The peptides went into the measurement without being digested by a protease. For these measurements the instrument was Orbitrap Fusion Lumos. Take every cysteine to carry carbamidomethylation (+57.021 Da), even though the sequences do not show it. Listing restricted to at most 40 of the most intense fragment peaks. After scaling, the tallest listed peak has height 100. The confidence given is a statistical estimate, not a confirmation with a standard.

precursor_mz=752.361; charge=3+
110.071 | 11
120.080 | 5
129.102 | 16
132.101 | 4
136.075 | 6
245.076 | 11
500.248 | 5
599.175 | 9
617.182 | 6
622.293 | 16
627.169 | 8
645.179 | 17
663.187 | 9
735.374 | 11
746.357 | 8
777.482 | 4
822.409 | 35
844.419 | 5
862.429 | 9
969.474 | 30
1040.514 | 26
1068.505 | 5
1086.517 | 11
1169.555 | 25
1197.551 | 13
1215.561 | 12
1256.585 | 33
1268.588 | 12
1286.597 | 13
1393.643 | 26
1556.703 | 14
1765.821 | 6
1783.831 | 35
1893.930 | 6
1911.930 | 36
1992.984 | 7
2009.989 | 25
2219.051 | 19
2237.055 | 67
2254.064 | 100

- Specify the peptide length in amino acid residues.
  Its length is 19 residues.

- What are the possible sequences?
  EDVKNLYHSEAFSINFRDA
Certainty: secure, 99%
Other contenders: nothing close

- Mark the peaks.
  {"622.293": "y5", "735.374": "y6", "822.409": "y7", "969.474": "y8", "1040.514": "y9", "1169.555": "y10", "1256.585": "y11", "1393.643": "y12", "1556.703": "y13", "1783.831": "y15", "1911.930": "y16", "245.076": "b2", "862.429": "b7", "500.248": "b8 2+", "1086.517": "b9", "1215.561": "b10", "1286.597": "b11", "1765.821": "y15-H2O", "1893.930": "y16-H2O", "1992.984": "y17-H2O", "844.419": "b7-H2O", "1068.505": "b9-H2O", "1197.551": "b10-H2O", "1268.588": "b11-H2O", "746.357": "precursor-H2O 3+", "110.071": "immonium H", "120.080": "immonium F", "136.075": "immonium Y"}

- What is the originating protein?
  Alpha-1-antiproteinase (SERPINA1, P34955, Bos taurus), residues 154 to 172.

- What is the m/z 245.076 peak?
  m/z 245.076 represents b2, namely the first 2 residues (ED), charge 1+.

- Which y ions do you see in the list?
  y5, y6, y7, y8, y9, y10, y11, y12, y13, y15 and y16.